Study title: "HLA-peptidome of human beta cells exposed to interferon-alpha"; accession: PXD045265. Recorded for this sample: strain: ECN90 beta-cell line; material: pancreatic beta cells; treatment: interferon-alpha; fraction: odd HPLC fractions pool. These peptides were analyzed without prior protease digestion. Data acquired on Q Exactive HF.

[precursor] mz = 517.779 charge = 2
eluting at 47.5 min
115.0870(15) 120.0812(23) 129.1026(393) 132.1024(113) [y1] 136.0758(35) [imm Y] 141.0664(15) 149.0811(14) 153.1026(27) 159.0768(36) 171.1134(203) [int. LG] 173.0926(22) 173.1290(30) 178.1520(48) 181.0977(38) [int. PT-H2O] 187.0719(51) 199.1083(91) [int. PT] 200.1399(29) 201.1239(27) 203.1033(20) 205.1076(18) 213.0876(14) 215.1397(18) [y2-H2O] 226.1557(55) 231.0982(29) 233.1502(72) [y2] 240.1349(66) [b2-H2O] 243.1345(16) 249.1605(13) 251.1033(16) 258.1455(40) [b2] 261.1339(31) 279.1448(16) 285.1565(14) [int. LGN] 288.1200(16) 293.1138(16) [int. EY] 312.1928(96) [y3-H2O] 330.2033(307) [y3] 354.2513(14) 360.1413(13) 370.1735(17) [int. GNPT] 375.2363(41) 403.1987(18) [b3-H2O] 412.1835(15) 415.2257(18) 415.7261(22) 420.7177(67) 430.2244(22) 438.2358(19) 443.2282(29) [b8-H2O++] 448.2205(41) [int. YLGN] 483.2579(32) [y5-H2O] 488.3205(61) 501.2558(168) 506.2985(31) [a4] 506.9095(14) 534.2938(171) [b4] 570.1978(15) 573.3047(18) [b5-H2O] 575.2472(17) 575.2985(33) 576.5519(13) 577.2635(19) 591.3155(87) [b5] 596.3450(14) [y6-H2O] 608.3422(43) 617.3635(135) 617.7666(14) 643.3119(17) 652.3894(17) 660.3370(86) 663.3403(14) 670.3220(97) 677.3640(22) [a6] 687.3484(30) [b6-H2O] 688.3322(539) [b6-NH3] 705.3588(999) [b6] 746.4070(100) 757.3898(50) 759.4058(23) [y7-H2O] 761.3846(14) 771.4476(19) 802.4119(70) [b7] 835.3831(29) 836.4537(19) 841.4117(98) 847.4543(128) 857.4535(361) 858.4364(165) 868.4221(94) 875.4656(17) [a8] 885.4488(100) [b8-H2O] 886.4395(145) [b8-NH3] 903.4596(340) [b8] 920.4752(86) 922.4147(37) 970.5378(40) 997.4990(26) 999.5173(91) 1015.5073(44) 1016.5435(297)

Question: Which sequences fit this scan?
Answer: KEYLGNPTI
Confidence: 99%

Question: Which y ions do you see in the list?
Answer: y1, y2 and y3.